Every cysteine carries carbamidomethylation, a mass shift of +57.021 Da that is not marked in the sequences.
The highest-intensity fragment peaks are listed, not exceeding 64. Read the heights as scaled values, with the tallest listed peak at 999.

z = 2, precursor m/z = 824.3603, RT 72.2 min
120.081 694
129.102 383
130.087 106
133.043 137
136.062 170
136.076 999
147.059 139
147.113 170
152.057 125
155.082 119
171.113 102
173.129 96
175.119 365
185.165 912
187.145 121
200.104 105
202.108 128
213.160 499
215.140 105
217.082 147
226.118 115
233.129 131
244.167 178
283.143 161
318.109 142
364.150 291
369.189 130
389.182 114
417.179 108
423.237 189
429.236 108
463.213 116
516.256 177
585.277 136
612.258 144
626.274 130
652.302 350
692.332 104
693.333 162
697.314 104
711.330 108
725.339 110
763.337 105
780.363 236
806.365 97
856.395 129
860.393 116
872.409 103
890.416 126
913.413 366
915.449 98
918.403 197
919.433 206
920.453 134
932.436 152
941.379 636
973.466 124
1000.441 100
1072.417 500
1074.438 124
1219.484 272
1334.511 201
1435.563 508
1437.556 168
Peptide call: VITDFMCQ[+0.9840]GGDFTR [0.99]
Formula: C70H106N18O24S2
Monoisotopic mass: 1646.7069 Da
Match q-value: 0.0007
Precursor neutral mass: 1646.706 Da
Explained peaks:
m/z 120.081: immonium F
m/z 133.043: immonium C(cam)
m/z 175.119: y1
m/z 185.165: a2
m/z 213.160: b2
m/z 364.150: int. TDF
m/z 423.237: y3
m/z 429.236: b4
m/z 652.302: y6
m/z 763.337: y7-18
m/z 941.379: y8
m/z 1072.417: y9
m/z 1219.484: y10
m/z 1334.511: y11
m/z 1435.563: y12

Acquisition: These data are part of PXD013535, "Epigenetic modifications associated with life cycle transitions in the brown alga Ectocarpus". The biological material was derived from Ectocarpus siliculosus. Conditions of this sample: strain: Ec32; material: histones from isolated nuclei; extract: acid-extracted histones, SDS-PAGE gel band, protease digest. Digest: trypsin. The peptide ions were fragmented by HCD; the mass spectrometer was Q Exactive HF-X.